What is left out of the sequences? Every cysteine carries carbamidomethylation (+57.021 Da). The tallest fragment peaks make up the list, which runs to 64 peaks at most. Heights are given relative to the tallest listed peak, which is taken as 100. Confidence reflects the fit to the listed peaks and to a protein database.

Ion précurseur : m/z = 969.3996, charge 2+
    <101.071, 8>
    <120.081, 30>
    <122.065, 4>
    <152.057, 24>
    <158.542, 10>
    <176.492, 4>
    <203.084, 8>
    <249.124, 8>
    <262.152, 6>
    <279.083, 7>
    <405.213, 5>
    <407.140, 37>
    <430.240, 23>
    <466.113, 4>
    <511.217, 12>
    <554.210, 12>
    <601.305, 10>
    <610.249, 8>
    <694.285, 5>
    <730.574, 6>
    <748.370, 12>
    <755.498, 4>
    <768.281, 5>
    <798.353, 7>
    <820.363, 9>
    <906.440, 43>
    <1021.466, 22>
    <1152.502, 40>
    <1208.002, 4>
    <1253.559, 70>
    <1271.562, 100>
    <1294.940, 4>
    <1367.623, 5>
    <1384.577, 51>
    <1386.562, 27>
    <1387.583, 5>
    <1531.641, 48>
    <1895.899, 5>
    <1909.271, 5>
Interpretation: M[+15.9949]MQFMTMDGTFGNPASR (confidence 0.60); alternatively MM[+15.9949]QFMTMDGTFGNPASR (confidence 0.40)
The doubt is over which residue is modified.
Organism: Escherichia coli
Annotation under the best match:
101.071,Imm-Q
120.081,Imm-F
249.124,TF internal
262.152,y2
279.083,b2
407.140,b3
430.240,y4
554.210,b4
601.305,y6
748.370,y7
768.281,b6-H2O
906.440,y9
1021.466,y10
1152.502,y11
1253.559,y12
1384.577,y13
1531.641,y14

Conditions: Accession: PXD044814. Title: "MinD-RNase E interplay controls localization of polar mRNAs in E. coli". Sampled organism(s): Escherichia coli. Experimental condition: strain: chi1488 (minicell-producing); material: minicells (cell poles); extract: anti-GFP pull-down of MS2-GFP-bound RNA, on-bead tryptic digest. Enzyme used for proteolysis: trypsin. MS used: Q Exactive Plus. Processing: isotope clusters collapsed and converted to charge 1; other peaks left as measured.